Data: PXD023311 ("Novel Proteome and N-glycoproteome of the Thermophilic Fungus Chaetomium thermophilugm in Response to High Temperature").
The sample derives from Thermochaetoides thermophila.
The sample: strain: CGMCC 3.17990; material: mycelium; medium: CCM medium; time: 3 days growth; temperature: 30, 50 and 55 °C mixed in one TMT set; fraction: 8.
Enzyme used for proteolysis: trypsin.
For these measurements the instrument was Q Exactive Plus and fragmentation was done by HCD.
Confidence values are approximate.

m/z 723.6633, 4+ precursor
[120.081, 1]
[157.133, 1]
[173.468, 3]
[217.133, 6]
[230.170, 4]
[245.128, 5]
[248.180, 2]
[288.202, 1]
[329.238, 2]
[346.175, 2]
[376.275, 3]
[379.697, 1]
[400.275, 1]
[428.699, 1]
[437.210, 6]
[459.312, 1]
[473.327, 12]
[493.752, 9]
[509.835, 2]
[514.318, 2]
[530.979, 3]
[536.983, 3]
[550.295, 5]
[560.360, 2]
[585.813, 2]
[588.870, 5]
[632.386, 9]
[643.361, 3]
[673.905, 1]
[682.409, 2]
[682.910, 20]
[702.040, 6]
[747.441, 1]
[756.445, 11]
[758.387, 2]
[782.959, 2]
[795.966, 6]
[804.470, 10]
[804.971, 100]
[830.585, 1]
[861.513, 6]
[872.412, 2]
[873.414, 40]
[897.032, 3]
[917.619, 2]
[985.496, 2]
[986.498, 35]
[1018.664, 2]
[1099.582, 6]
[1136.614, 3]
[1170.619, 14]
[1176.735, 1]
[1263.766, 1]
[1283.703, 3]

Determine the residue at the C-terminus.
K (lysine).

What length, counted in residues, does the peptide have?
21 residues long.

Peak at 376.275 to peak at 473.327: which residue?
The spacing of 97.052 matches proline (P), whose residue mass is 97.053.

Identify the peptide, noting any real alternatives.
* [TMT6plex]-VANEDDLLAIPFTSGTTSK[TMT6plex]PK[TMT6plex]	99%

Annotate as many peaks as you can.
y11++ 804.971
b6 873.414
b7 986.498
y9++ 682.910
b9 1170.619
y2 473.327
y10++ 756.445
y8++ 632.386
int. PF-CO 217.133
b8 1099.582
y11-H2O++ 795.966
y12++ 861.513
y7++ 588.870
int. PF 245.128
tag ion 230.170
y13++ 897.032
y11+++ 536.983
b10 1283.703
y1 376.275
b4 643.361
int. PFT 346.175
b5 758.387
y4 917.619
b3 514.318
y5++ 509.835
y6++ 560.360
y5 1018.664
b1 329.238
y4++ 459.312
y10-H2O++ 747.441
y8 1263.766
y3 830.585
y7 1176.735
imm(F) 120.081
y9-H2O++ 673.905
b2 400.275